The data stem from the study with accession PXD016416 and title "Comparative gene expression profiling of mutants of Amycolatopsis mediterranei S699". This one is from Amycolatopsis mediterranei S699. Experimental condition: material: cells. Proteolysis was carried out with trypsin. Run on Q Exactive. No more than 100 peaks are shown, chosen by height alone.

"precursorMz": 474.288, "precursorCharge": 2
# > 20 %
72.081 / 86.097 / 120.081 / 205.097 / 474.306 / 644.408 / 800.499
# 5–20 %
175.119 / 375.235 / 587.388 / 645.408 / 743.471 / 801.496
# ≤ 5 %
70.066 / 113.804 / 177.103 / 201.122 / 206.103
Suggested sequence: FGVGLVSLR
Probability: 99%
PTMs: none; Molecular formula: C44H74N12O11; Share of listed intensity explained: 91%; Bond coverage: 6 of 8; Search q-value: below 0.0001; Organism: Amycolatopsis mediterranei; Precursor neutral mass: 946.561 Da
Peak identities: 175.119 y1 | 375.235 y3 | 587.388 y5 | 644.408 y6 | 743.471 y7 | 800.499 y8 | 205.097 b2 | 177.103 a2 | 201.122 int(SL) | 72.081 imm V | 86.097 imm L/I | 120.081 imm F | 206.103 b2 iso1 | 645.408 y6 iso1 | 801.496 y8 iso1